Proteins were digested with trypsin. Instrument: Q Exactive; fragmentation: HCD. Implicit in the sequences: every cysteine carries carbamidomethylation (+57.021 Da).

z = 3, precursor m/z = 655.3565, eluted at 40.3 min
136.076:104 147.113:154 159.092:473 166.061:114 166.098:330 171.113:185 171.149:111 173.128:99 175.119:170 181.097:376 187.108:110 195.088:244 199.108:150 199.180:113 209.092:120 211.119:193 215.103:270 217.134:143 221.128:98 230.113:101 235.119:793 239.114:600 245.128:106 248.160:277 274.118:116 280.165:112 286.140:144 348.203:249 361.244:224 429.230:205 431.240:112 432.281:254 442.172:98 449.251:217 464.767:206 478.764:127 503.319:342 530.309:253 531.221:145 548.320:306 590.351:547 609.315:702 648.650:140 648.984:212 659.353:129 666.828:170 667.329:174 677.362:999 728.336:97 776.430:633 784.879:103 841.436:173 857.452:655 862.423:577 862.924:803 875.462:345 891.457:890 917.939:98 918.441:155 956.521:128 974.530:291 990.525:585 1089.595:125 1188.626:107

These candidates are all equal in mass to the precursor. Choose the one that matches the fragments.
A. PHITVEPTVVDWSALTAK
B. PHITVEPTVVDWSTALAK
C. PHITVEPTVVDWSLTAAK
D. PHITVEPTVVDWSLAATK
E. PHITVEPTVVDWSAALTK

Answer: E
The b and y ions that match come to 16 for A, 15 for B, 15 for C, 16 for D and 18 for E.

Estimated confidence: confident
Labelled peaks: y1 (147.113); y2 (248.160); y3 (361.244); y4 (432.281); y5 (503.319); y6 (590.351); y7 (776.430); y8 (891.457); y9 (990.525); y10 (1089.595); b2 (235.119); b3 (348.203); b4 (449.251); b5 (548.320); b6 (677.362); b8 (875.462); b9 (974.530); b11 (1188.626); b4-H2O (431.240); b5-H2O (530.309); b6-H2O (659.353); b8-H2O (857.452); b8-H2O²⁺ (429.230); b9-H2O (956.521); b9-H2O²⁺ (478.764); PT-CO internal (171.113); PT-H2O internal (181.097); VD-CO internal (187.108); PT internal (199.108); VD internal (215.103); SAA internal (230.113); WS internal (274.118); immonium W (159.092)